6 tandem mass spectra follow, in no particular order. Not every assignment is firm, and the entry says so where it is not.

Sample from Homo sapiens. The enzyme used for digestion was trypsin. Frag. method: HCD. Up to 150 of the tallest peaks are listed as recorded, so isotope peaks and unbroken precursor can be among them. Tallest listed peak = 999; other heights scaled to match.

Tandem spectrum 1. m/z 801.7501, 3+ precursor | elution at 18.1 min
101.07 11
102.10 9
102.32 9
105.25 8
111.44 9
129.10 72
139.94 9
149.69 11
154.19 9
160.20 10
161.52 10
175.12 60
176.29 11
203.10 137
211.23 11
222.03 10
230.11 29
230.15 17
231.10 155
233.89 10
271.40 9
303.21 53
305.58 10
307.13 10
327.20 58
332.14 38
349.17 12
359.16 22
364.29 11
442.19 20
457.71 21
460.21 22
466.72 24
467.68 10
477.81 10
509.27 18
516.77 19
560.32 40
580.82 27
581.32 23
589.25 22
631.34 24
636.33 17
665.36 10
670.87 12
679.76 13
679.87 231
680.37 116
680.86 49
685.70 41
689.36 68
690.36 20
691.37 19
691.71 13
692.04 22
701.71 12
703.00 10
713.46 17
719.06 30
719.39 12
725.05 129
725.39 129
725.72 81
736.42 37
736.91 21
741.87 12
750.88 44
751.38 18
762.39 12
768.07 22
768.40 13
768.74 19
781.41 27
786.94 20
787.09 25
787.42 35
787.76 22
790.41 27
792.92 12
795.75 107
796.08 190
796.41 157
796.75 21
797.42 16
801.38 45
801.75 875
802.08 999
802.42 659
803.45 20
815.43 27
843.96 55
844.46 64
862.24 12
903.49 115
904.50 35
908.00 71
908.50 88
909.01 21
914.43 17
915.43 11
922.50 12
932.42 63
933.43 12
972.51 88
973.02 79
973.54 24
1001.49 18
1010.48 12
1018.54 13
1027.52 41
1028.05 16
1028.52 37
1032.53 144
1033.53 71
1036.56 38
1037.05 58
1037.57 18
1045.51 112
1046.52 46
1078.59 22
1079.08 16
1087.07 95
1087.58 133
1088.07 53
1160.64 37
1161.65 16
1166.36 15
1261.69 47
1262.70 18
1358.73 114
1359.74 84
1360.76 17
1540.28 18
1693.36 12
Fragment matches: {"175.12": "y1", "303.21": "y2", "560.32": "y4", "689.36": "y5", "903.49": "y7", "1032.53": "y8", "516.77": "y8(2+)", "1160.64": "y9", "580.82": "y9(2+)", "1261.69": "y10", "631.34": "y10(2+)", "1358.73": "y11", "679.87": "y11(2+)", "736.42": "y12(2+)", "786.94": "y13(2+)", "843.96": "y14(2+)", "908.00": "y15(2+)", "972.51": "y16(2+)", "1036.56": "y17(2+)", "691.37": "y17(3+)", "1087.07": "y18(2+)", "725.05": "y18(3+)", "768.07": "y19(3+)", "231.10": "b2", "332.14": "b3", "460.21": "b4", "589.25": "b5", "932.42": "b8", "466.72": "b8(2+)", "1045.51": "b9", "750.88": "b13(2+)", "670.87": "y11-H2O(2+)", "1028.05": "y17-NH3(2+)", "442.19": "b4-H2O", "914.43": "b8-H2O", "457.71": "b8-H2O(2+)", "1027.52": "b9-H2O", "741.87": "b13-H2O(2+)", "203.10": "a2", "795.75": "precursor-H2O(3+)", "796.08": "precursor-NH3(3+)", "801.75": "precursor(3+)", "230.11": "int. TQ", "230.15": "int. TK", "327.20": "int. PTK", "359.16": "int. ETQ", "101.07": "imm Q", "581.32": "y9(2+) isotope", "680.37": "y11(2+) isotope", "680.86": "y11(2+) 2nd isotope", "690.36": "y5 isotope", "691.71": "y17(3+) isotope", "692.04": "y17(3+) 2nd isotope", "725.39": "y18(3+) isotope", "725.72": "y18(3+) 2nd isotope", "751.38": "b13(2+) isotope", "796.41": "precursor-NH3(3+) isotope", "796.75": "precursor-NH3(3+) 2nd isotope", "802.08": "precursor(3+) isotope", "802.42": "precursor(3+) 2nd isotope", "844.46": "y14(2+) isotope", "908.50": "y15(2+) isotope", "909.01": "y15(2+) 2nd isotope", "933.43": "b8 isotope", "973.02": "y16(2+) isotope", "1028.52": "b9-H2O isotope", "1033.53": "y8 isotope", "1046.52": "b9 isotope", "1087.58": "y18(2+) isotope", "1161.65": "y9 isotope", "1359.74": "y11 isotope"}
Peptide call: TETQEKNTLPTKETIEQEKR - high

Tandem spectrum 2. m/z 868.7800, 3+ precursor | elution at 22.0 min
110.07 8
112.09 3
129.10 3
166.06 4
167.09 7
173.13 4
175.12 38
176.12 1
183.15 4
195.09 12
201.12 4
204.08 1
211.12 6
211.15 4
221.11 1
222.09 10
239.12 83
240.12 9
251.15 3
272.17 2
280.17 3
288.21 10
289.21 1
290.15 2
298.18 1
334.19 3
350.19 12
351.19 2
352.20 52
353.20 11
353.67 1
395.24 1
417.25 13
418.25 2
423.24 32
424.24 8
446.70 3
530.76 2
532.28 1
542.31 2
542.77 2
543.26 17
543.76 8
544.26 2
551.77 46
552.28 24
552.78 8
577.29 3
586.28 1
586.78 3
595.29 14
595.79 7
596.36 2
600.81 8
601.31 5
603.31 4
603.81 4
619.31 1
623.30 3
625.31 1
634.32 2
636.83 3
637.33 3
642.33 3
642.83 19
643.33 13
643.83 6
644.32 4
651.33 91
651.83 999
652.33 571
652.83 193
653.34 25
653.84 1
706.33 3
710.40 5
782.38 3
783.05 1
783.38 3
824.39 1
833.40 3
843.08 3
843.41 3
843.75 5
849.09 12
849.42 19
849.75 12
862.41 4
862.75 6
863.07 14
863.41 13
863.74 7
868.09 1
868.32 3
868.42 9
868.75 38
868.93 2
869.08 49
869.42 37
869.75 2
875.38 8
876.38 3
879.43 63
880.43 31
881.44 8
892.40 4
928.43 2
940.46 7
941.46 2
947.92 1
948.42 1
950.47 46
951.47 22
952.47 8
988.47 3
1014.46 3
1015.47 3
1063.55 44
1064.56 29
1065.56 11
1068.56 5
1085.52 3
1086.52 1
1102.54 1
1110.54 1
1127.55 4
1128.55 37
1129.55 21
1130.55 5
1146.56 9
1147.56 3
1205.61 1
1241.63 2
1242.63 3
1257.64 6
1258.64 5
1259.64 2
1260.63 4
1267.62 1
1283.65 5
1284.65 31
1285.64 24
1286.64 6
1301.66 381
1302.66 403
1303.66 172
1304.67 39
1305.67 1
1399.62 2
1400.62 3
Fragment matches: {"175.12": "y1", "288.21": "y2", "417.25": "y3", "532.28": "y4", "619.31": "y5", "782.38": "y6", "879.43": "y7", "950.47": "y8", "1063.55": "y9", "600.81": "y10(2+)", "1301.66": "y11", "651.33": "y11(2+)", "862.41": "y7-NH3", "1283.65": "y11-H2O", "642.33": "y11-H2O(2+)", "334.19": "int. THL-H2O", "352.20": "int. THL", "423.24": "int. THLA", "110.07": "imm H", "112.09": "imm R-NH3", "176.12": "y1 isotope", "289.21": "y2 isotope", "353.20": "int. THL isotope", "418.25": "y3 isotope", "424.24": "int. THLA isotope", "601.31": "y10(2+) isotope", "880.43": "y7 isotope", "881.44": "y7 2nd isotope", "951.47": "y8 isotope", "952.47": "y8 2nd isotope", "1064.56": "y9 isotope", "1065.56": "y9 2nd isotope", "1302.66": "y11 isotope", "1303.66": "y11 2nd isotope", "1304.67": "y11 3rd isotope"}
Peptide call: (ac)-DRARAHVDALRTHLAPYSDELR - fairly high

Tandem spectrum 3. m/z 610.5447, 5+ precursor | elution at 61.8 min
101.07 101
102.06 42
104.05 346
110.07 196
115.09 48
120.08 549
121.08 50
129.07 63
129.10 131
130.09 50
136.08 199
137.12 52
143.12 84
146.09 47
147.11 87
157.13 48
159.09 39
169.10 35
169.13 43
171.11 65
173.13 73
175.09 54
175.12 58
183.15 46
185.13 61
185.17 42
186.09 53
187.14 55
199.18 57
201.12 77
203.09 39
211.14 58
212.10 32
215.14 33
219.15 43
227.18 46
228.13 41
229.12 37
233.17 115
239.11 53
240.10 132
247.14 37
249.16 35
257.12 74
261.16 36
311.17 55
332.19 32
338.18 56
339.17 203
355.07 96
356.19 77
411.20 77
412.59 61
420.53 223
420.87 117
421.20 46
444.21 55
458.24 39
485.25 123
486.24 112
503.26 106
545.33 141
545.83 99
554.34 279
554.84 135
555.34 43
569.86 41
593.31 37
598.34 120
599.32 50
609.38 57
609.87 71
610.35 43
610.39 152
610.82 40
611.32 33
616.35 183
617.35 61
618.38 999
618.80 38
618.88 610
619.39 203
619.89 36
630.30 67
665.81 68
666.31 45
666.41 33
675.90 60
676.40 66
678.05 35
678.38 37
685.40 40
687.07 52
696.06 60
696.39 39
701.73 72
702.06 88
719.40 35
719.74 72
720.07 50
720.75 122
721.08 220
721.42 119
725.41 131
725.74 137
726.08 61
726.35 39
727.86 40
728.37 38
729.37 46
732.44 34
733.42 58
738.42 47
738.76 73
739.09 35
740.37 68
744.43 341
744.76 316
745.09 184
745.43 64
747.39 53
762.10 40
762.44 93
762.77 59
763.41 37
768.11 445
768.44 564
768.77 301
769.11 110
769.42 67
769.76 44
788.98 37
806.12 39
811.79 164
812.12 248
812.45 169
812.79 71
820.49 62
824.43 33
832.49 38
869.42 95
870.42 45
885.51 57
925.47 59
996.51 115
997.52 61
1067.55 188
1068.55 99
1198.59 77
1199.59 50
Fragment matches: {"147.11": "y1", "685.40": "y6", "569.86": "y10(2+)", "618.38": "y11(2+)", "412.59": "y11(3+)", "675.90": "y12(2+)", "732.44": "y13(2+)", "788.98": "y14(2+)", "687.07": "y18(3+)", "720.75": "y19(3+)", "744.43": "y20(3+)", "768.11": "y21(3+)", "811.79": "y22(3+)", "257.12": "b2", "356.19": "b3", "503.26": "b4", "616.35": "b5", "747.39": "b6", "129.10": "y1-H2O", "130.09": "y1-NH3", "239.11": "b2-H2O", "240.10": "b2-NH3", "338.18": "b3-H2O", "339.17": "b3-NH3", "485.25": "b4-H2O", "486.24": "b4-NH3", "598.34": "b5-H2O", "599.32": "b5-NH3", "729.37": "b6-H2O", "727.86": "b13-H2O(2+)", "101.07": "a1", "157.13": "int. AI-CO", "169.10": "int. PA", "175.09": "int. MA-CO", "185.13": "int. AI", "199.18": "int. II-CO", "201.12": "int. DI-CO", "203.09": "int. MA", "219.15": "int. VF-CO", "227.18": "int. II", "228.13": "int. QV", "229.12": "int. DI", "233.17": "int. FI-CO", "247.14": "int. VF", "261.16": "int. FI", "104.05": "imm M", "120.08": "imm F", "121.08": "imm F isotope", "617.35": "b5 isotope", "618.88": "y11(2+) isotope", "619.39": "y11(2+) 2nd isotope", "619.89": "y11(2+) 3rd isotope", "676.40": "y12(2+) isotope", "721.08": "y19(3+) isotope", "721.42": "y19(3+) 2nd isotope", "728.37": "b13-H2O(2+) isotope", "744.76": "y20(3+) isotope", "745.09": "y20(3+) 2nd isotope", "745.43": "y20(3+) 3rd isotope", "768.44": "y21(3+) isotope", "768.77": "y21(3+) 2nd isotope", "769.11": "y21(3+) 3rd isotope", "812.12": "y22(3+) isotope", "812.45": "y22(3+) 2nd isotope", "812.79": "y22(3+) 3rd isotope"}
Peptide call: QQVFIMAATNRPDIIDPAILRPGRLDK - high

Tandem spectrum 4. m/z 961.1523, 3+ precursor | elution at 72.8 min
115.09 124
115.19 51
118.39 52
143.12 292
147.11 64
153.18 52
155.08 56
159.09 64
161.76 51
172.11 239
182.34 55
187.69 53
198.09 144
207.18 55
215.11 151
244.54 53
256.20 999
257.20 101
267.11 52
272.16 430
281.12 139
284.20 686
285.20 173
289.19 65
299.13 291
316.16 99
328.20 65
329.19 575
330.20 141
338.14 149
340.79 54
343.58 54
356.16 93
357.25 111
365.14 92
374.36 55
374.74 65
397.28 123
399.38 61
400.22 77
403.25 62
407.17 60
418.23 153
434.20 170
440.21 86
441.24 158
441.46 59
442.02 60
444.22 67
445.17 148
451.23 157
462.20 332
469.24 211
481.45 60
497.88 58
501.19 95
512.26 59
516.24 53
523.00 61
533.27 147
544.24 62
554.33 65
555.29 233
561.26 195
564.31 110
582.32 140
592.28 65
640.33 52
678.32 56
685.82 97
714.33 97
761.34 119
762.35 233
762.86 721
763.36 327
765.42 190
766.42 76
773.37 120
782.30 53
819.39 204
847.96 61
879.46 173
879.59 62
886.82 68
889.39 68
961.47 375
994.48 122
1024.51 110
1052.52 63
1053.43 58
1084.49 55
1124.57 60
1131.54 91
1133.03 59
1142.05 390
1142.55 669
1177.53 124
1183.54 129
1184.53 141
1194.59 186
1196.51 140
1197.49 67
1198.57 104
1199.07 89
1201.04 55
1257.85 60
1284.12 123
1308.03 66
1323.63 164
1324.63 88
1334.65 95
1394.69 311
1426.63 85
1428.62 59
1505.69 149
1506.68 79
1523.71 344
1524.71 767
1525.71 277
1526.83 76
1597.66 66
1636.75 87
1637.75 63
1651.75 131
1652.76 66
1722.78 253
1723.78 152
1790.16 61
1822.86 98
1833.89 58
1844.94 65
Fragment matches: {"147.11": "y1", "289.19": "y3", "418.23": "y4", "555.29": "y5", "765.42": "y7", "879.46": "y8", "994.48": "y9", "1194.59": "y11", "1394.69": "y13", "1142.05": "y21(2+)", "1198.57": "y22(2+)", "215.11": "b2", "316.16": "b3", "272.16": "y3-NH3", "400.22": "y4-H2O", "1133.03": "y21-H2O(2+)", "198.09": "b2-NH3", "299.13": "b3-NH3", "356.16": "b4-NH3", "469.24": "b5-NH3", "582.32": "b6-NH3", "1323.63": "b25-H2O(2+)", "284.20": "int. GLI", "338.14": "int. HEA", "365.14": "int. SNY", "440.21": "int. IDNP", "451.23": "int. LHEA", "462.20": "int. PSNY", "561.26": "int. PSNYV", "285.20": "int. GLI isotope", "766.42": "y7 isotope", "1142.55": "y21(2+) isotope", "1199.07": "y22(2+) isotope"}
Peptide call: GR(cit)TGLIPSNYVAEQAESIDNPLHEAAK - high

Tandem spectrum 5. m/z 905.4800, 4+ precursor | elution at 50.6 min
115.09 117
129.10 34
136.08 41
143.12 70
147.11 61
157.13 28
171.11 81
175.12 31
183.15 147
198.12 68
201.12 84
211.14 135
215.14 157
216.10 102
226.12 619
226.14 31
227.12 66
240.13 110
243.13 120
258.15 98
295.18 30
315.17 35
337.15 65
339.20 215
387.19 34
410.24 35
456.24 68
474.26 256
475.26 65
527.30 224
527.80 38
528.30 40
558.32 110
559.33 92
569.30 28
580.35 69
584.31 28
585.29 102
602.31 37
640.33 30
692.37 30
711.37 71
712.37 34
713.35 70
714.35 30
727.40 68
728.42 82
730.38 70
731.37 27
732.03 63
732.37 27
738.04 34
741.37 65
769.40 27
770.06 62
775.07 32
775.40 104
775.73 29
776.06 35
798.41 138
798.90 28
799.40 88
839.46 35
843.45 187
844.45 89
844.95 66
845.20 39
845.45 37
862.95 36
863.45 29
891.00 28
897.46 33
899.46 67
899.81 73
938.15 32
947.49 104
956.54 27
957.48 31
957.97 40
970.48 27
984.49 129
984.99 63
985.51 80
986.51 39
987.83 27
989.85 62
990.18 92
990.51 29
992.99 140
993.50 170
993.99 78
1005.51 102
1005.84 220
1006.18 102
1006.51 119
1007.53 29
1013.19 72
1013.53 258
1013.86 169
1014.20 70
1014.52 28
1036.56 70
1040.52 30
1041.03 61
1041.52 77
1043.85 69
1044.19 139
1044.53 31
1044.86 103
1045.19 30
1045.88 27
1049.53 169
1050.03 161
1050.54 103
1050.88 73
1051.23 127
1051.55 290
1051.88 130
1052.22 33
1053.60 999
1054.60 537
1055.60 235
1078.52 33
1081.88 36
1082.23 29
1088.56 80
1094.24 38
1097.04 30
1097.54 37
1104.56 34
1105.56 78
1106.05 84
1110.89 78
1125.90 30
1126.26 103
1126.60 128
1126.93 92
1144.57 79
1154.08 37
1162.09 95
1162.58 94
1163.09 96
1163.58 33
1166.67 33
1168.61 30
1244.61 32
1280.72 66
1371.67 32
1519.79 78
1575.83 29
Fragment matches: {"147.11": "y1", "474.26": "y4", "602.31": "y5", "730.38": "y6", "843.45": "y7", "956.54": "y8", "1053.60": "y9", "527.30": "y9(2+)", "1166.67": "y10", "1280.72": "y11", "1013.19": "y27(3+)", "1575.83": "y28(2+)", "243.13": "b2", "897.46": "b9", "1006.18": "b27(3+)", "129.10": "y1-H2O", "258.15": "y2-H2O", "456.24": "y4-H2O", "584.31": "y5-H2O", "585.29": "y5-NH3", "713.35": "y6-NH3", "1036.56": "y9-NH3", "215.14": "a2", "339.20": "int. PQI", "410.24": "int. PQIA", "580.35": "int. PILQQ", "136.08": "imm Y", "475.26": "y4 isotope", "527.80": "y9(2+) isotope", "528.30": "y9(2+) 2nd isotope", "844.45": "y7 isotope", "845.45": "y7 2nd isotope", "1054.60": "y9 isotope", "1055.60": "y9 2nd isotope"}
Peptide call: LEPQIASASEYAHRGLDKLEENLPILQQPTEK picked at isotope +1 - low; LEPQ(deam)IASASEYAHRGLDKLEENLPILQQPTEK - very low
The 1 Da shift has two readings: isotope or deamidation.

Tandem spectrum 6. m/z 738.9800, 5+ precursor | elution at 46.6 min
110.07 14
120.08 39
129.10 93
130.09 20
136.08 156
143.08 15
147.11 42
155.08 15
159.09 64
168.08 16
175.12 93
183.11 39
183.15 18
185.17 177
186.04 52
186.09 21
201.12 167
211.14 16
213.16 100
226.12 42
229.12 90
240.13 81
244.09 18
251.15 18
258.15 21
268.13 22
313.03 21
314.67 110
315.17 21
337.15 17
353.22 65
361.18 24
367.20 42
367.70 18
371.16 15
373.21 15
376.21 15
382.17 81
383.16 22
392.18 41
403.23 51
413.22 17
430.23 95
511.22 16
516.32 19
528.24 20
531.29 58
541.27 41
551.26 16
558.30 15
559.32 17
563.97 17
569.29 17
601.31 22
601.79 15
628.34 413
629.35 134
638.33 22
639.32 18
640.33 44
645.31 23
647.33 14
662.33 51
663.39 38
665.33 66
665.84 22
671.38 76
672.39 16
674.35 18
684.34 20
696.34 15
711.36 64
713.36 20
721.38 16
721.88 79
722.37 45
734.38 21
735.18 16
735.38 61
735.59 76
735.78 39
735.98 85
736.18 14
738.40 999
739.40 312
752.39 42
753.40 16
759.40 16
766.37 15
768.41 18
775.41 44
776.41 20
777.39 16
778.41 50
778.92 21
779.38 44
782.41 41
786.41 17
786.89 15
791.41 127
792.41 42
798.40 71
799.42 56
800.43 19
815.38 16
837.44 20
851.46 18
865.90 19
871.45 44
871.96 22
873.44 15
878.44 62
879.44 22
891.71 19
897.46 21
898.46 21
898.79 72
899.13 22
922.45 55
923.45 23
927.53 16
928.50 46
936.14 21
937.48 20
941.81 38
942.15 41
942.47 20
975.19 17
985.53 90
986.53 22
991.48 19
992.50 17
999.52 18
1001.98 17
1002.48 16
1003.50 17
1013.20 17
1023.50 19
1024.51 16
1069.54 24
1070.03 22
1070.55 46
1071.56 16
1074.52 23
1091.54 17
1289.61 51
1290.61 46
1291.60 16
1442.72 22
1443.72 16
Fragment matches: {"147.11": "y1", "373.21": "y3", "430.23": "y4", "671.38": "y6", "799.42": "y7", "927.53": "y8", "1442.72": "y12", "721.88": "y12(2+)", "778.41": "y13(2+)", "871.45": "y14(2+)", "1069.54": "y17(2+)", "713.36": "y17(3+)", "898.79": "y22(3+)", "941.81": "y23(3+)", "186.09": "b2", "528.24": "b5", "129.10": "y1-H2O", "130.09": "y1-NH3", "258.15": "y2-H2O", "541.27": "y5-NH3", "782.41": "y7-NH3", "992.50": "y16-NH3(2+)", "168.08": "b2-H2O", "268.13": "b3-NH3", "382.17": "b4-H2O", "383.16": "b4-NH3", "511.22": "b5-NH3", "638.33": "b6-H2O", "639.32": "b6-NH3", "752.39": "b7-NH3", "376.21": "b7-H2O(2+)", "851.46": "b8-NH3", "768.41": "b14-H2O(2+)", "837.44": "b15-NH3(2+)", "735.38": "precursor-H2O(5+)", "735.59": "precursor-NH3(5+)", "110.07": "imm H", "159.09": "imm W", "722.37": "y12(2+) isotope", "778.92": "y13(2+) isotope", "800.43": "y7 isotope", "899.13": "y22(3+) isotope", "942.15": "y23(3+) isotope", "1070.03": "y17(2+) isotope", "1443.72": "y12 isotope"}
Peptide call: QGVDQKLVEGQ(deam)EKLHQMWLSWNQKQLQGPEK - low; QGVDQKLVEGQEKLHQ(deam)MWLSWNQKQLQGPEK - very low; QGVDQKLVEGQEKLHQMWLSWNQKQLQGPEK picked at isotope +1 - very low